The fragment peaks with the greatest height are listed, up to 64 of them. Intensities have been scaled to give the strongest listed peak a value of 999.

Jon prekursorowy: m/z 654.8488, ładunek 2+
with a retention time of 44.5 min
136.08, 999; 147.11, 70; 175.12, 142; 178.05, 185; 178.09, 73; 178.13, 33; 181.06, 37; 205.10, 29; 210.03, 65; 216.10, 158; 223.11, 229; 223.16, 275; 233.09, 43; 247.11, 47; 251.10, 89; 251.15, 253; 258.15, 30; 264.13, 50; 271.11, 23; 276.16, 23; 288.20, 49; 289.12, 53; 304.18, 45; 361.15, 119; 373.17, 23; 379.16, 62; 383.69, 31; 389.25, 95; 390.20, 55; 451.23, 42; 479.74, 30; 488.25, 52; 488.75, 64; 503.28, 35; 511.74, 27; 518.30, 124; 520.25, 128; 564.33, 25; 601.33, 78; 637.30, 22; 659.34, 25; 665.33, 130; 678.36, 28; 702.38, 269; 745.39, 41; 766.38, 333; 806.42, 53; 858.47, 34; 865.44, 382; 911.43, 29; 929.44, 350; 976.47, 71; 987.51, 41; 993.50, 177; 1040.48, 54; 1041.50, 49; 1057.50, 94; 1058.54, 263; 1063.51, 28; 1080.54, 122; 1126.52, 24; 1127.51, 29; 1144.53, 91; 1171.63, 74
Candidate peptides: {"HLAEINQLNEK": "99%"}
Elemental formula: C56H93N17O19
Calculated mass: 1307.6834 Da
Precursor error: -0.2 ppm
Matched intensity: 20%
Peak assignments: 147.11 = y1, 223.16 = a2, 251.15 = b2, 258.15 = y2-18, 276.16 = y2, 304.18 = b3-18, 373.17 = y3-17, 390.20 = y3, 451.23 = b4, 503.28 = y4, 678.36 = b6, 745.39 = y6, 806.42 = b7, 858.47 = y7, 987.51 = y8, 1058.54 = y9, 1171.63 = y10
Likely interfering peptide: YSQYTM[Oxidation]ETLR (2+, m/z 654.30): 175.12 = y1, 251.10 = b2, 288.20 = y2, 379.16 = b3, 389.25 = y3, 518.30 = y4, 665.33 = y5, 766.38 = y6, 929.44 = y7, 1057.50 = y8, 1144.53 = y9

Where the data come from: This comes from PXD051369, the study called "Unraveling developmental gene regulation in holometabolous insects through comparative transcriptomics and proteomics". The sample is from Bombyx mori. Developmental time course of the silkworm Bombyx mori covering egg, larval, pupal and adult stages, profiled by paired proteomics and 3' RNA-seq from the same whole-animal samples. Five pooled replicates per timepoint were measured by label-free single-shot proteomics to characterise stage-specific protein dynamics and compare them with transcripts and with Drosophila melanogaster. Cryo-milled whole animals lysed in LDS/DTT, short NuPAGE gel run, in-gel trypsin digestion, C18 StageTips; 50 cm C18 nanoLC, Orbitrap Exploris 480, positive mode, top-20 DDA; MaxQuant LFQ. Sample conditions: material: whole animal; time: pupa, day 3 post-pupation; stage: pupa. Enzyme: trypsin. Mass spectrometer: Orbitrap Exploris 480. Fragmentation method: HCD.